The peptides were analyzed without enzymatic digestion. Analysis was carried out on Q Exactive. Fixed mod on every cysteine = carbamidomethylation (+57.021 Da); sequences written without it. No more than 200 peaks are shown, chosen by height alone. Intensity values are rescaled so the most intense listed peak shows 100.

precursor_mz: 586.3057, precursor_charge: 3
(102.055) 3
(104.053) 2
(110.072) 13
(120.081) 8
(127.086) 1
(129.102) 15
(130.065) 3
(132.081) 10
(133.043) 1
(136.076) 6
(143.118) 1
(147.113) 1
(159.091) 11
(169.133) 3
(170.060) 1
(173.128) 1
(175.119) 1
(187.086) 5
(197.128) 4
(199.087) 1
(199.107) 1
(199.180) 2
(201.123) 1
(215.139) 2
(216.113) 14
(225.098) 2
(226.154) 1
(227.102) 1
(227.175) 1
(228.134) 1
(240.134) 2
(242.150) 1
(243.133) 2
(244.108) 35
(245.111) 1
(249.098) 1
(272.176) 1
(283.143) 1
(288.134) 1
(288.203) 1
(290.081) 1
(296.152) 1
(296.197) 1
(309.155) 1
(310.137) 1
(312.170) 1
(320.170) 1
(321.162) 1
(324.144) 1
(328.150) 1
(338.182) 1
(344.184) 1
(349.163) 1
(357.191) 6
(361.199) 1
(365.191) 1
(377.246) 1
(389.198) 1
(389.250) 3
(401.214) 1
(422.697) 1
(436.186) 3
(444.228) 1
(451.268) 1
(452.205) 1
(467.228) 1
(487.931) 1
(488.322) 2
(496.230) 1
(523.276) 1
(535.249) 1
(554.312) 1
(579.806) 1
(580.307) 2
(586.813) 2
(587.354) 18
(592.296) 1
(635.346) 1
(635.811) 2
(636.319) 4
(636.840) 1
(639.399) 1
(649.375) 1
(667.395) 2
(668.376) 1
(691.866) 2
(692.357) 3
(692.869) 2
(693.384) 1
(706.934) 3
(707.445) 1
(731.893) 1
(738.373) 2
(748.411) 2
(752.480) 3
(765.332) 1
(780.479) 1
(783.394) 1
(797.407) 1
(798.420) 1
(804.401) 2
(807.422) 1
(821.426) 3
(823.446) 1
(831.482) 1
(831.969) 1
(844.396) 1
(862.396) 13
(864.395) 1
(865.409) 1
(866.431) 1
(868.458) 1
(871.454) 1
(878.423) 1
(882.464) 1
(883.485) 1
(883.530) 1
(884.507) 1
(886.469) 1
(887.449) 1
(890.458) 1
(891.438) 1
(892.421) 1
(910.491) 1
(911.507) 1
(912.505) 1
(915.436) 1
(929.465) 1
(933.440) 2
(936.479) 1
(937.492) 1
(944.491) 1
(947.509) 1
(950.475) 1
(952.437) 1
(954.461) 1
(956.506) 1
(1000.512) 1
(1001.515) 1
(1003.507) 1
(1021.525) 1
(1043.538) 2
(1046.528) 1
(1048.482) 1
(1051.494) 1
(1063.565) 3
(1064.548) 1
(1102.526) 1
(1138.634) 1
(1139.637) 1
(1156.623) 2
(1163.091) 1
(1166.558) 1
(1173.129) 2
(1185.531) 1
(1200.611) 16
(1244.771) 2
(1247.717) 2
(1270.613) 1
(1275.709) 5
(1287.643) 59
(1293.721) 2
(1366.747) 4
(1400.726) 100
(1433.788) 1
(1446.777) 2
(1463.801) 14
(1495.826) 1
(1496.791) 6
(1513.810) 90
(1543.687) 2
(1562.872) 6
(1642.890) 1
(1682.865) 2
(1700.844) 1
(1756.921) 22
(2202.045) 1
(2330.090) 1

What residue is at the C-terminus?
Glutamate, written E.

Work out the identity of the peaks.
y11 1400.726, y12 1513.810, y10 1287.643, b2 244.108, p 1756.921, b10 1200.611, a2 216.113, imm. H 110.072, imm. W 159.091, b3 357.191, y12-NH3 1496.791, imm. Y 136.076, y11-NH3^2 692.357, imm. E 102.055, y6 821.426, y13-NH3 1682.865, int. IL-CO 199.180, y11-H2O^2 691.866, p-H2O^3 580.307, y7-NH3 933.440, int. LE-CO 215.139, y10-NH3^2 635.811, int. SH 225.098, y12-H2O^2 748.411, int. LE 243.133, y6-NH3 804.401, y9-NH3^2 592.296, y8-NH3 1046.528, int. LS 201.123, int. LS-CO 173.128, y2-H2O 227.102, int. LSH 338.182, y7 950.475, int. IL 227.175, b2 isotope 245.111, int. ILSH 451.268, y8-H2O^2 523.276, y3 401.214, y7-NH3^2 467.228, int. LET 344.184, int. YR 320.170, y10-NH3 1270.613

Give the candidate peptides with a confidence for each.
GWILSHLETYRRPE
P(correct): 90%
Competing matches: none in contention

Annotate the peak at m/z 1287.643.
The peak at m/z 1287.643 comes from y10, that is, the last 10 residues (SHLETYRRPE), charge 1+.

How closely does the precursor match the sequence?
The theoretical m/z is 586.3092, which gives an error of -5.9 ppm.